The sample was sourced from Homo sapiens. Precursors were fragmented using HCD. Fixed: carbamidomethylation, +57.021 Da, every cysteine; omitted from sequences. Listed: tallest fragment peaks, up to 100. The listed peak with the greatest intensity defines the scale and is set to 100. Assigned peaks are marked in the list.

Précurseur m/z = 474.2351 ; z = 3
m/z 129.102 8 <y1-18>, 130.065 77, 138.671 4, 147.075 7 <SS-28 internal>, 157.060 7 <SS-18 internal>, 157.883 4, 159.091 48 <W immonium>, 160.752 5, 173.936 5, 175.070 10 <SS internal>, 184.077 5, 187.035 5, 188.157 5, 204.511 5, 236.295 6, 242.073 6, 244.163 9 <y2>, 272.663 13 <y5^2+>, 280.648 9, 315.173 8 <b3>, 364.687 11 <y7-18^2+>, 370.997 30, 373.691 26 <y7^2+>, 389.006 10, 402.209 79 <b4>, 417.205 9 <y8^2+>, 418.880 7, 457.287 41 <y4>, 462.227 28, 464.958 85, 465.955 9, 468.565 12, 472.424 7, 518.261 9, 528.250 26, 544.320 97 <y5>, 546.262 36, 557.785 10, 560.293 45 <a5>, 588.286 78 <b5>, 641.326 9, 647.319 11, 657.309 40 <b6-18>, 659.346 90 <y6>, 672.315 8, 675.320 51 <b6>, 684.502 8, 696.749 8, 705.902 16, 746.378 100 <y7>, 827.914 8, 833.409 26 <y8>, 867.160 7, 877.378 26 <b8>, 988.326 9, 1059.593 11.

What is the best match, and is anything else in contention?
RSASWSSDSGRPK
Chance of being right: 0.99

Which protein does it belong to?
Alpha-protein kinase 1 (ALPK1, Q96QP1), residues 718 to 730.